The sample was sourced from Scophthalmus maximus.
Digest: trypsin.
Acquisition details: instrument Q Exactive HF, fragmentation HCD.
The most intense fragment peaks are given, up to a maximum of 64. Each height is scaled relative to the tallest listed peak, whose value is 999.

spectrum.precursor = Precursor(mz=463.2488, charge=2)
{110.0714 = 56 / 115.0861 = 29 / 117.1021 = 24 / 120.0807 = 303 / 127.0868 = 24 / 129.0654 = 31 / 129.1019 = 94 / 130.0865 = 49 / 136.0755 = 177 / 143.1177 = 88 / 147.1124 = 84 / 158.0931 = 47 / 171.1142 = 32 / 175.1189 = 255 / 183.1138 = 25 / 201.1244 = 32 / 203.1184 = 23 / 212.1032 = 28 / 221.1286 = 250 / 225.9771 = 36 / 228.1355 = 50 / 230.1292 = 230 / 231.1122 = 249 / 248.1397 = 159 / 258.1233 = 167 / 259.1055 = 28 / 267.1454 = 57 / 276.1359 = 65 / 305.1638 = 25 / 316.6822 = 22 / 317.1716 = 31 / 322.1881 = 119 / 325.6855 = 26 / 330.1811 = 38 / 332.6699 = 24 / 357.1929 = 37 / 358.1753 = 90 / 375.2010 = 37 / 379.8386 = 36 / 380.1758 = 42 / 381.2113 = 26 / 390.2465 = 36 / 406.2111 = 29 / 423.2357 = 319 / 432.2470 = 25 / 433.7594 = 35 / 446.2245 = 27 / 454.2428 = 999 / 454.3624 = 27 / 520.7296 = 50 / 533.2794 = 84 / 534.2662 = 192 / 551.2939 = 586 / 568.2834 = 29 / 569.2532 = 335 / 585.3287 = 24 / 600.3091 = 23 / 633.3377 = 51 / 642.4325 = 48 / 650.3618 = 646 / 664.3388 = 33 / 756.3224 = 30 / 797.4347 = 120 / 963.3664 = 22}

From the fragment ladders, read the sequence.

Neutral precursor mass: 924.483 Da, from m/z 463.2488 at charge 2+.

From a start of water plus a proton (19.018), the y ions read from the C-terminal end:
y1 175.1189: +156.1011 = R
y2 322.1881: +147.0692 = F
y3 423.2357: +101.0476 = T
y4 551.2939: +128.0582 = Q
y5 650.3618: +99.0679 = V
y6 797.4347: +147.0729 = F
From the end of the y ladder to the whole peptide (MH+): 128.06 = Q

Beginning at a proton (1.007), read the b ions from the N-terminus:
b2 276.1359: +275.1286 = tentatively F + Q, or K + M(+15.99), order unknown
b3 375.2010: +99.0651 = V

Assigned peptide QFVQTFR, theoretical mass 924.482 Da.

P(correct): 99%
Labelled peaks:
120.0807 → imm(F)
158.0931 → y1-NH3+
175.1189 → y1+
228.1355 → int. VQ
248.1397 → a2+
258.1233 → b2-H2O+
259.1055 → b2-NH3+
267.1454 → y4-H2O++
276.1359 → b2+
305.1638 → y2-NH3+
316.6822 → y5-H2O++
317.1716 → y5-NH3++
322.1881 → y2+
325.6855 → y5++
357.1929 → b3-H2O+
358.1753 → b3-NH3+
375.2010 → b3+
406.2111 → y3-NH3+
423.2357 → y3+
454.2428 → p-H2O++
533.2794 → y4-H2O+
534.2662 → y4-NH3+
551.2939 → y4+
633.3377 → y5-NH3+
650.3618 → y5+
797.4347 → y6+